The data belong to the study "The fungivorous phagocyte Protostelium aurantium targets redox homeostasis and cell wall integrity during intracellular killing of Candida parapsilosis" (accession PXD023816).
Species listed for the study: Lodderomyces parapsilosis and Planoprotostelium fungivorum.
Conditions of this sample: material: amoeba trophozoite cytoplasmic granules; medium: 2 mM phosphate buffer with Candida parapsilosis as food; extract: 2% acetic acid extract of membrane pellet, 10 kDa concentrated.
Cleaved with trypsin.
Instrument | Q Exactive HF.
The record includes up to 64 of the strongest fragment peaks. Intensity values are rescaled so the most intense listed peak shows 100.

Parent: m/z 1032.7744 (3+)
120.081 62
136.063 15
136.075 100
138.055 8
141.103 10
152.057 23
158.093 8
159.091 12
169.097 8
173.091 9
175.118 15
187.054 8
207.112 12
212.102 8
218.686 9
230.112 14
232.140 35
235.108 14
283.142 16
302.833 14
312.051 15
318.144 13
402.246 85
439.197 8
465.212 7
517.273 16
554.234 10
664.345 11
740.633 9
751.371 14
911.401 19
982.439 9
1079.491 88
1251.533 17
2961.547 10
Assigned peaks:
imm. F: 120.081
imm. Y: 136.075
int PA-CO: 141.103
y1-NH3: 158.093
int PA: 169.097
b2: 173.091
y1: 175.118
int YA-CO: 207.112
int TQ-H2O: 212.102
int TQ: 230.112
y2: 232.140
int YA: 235.108
b3-H2O: 318.144
y4: 402.246
int QFY: 439.197
y5: 517.273
y6: 664.345
y7: 751.371
y8: 911.401
y9: 982.439
y10: 1079.491
y12: 1251.533
Plausible peptides:
- ATYAM[+15.9949]DGFYAQFYATQGDPAC[+57.0215]SFDGIGR (90%)
Modifications: oxidation on M5 and carbamidomethylation on C21 | Chemical formula: C137H190N34O45S2 | Precursor mass error: -1.7 ppm | Matched intensity: 79% | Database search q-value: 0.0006